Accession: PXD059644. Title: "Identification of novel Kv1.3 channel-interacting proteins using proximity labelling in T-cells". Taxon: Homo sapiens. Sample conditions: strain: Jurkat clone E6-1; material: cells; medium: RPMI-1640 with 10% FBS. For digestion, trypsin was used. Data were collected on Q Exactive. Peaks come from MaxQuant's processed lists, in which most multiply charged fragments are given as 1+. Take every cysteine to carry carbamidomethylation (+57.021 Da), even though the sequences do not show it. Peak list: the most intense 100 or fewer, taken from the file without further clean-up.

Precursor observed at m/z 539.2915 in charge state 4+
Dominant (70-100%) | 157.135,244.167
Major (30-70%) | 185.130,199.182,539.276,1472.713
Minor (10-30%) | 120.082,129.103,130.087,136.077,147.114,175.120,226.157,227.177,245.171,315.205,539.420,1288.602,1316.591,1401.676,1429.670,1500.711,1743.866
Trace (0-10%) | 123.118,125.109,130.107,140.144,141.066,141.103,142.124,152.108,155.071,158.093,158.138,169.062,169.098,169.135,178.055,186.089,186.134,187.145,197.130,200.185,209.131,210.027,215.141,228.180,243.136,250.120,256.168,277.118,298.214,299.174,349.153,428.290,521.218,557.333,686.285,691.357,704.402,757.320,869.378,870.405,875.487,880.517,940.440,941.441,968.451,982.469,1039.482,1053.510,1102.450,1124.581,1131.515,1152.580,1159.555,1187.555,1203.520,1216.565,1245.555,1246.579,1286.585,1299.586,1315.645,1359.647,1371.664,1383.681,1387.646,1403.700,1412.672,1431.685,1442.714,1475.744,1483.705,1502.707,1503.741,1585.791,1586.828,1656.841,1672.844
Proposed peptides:
1) LLAALERRHWLNSYM[+15.9949]HK (90%)
Modified residues: oxidation on M15
Calculated mass: 2153.1316 Da
Bond coverage: 3 of 16
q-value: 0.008
From protein: Tuberoinfundibular peptide of 39 residues (PTH2, Q96A98)
Protein positions: 77-93
Precursor neutral mass: 2153.137 Da
Order taken from the database: A4-H16
Marked peaks: y1 147.11 | b2 227.18 | b3 298.21 | y1-H2O 129.10 | y1-NH3 130.09 | a2 199.18 | imm. Y 136.08 | y1-H2O isotope 130.11 | a2 isotope 200.19 | b2 isotope 228.18